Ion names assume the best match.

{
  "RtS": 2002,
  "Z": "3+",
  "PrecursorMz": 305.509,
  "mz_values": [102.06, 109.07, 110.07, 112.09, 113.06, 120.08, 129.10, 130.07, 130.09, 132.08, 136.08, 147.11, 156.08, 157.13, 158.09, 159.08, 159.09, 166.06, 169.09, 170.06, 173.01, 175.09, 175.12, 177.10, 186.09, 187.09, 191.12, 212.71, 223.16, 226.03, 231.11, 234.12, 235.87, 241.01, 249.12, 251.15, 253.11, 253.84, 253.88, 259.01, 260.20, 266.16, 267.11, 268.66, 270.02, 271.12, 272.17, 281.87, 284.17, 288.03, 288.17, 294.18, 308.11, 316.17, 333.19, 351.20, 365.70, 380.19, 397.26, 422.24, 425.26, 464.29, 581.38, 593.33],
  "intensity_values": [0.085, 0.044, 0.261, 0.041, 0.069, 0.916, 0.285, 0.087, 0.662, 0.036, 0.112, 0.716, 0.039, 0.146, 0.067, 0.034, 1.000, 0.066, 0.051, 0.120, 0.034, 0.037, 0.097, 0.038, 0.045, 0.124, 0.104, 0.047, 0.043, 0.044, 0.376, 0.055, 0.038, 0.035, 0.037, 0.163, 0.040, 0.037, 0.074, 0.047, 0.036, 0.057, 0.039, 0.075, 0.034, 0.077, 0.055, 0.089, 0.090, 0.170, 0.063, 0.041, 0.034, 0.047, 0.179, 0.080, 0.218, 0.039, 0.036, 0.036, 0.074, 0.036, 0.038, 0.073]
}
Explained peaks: 147.11 y1, 294.18 y2, 351.20 y3, 464.29 y4, 593.33 y5, 365.70 y6^2, 422.24 y7^2, 129.10 y1-18, 130.09 y1-17, 333.19 y3-18, 157.13 a2, 380.19 int(LHE), 102.06 imm. E, 110.07 imm. H, 120.08 imm. F
Peptide: ALHELGFK
Posterior probability: 99%
Other contenders: none found
PTMs: none
Molecular formula: C43H67N11O11
Calculated mass: 913.5022 Da
Share of listed intensity explained: 47%
Residues the ladder does not order: none

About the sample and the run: The material is from Homo sapiens. The digestion used trypsin. Instrument used: Q Exactive HF. Fragmentation used: HCD.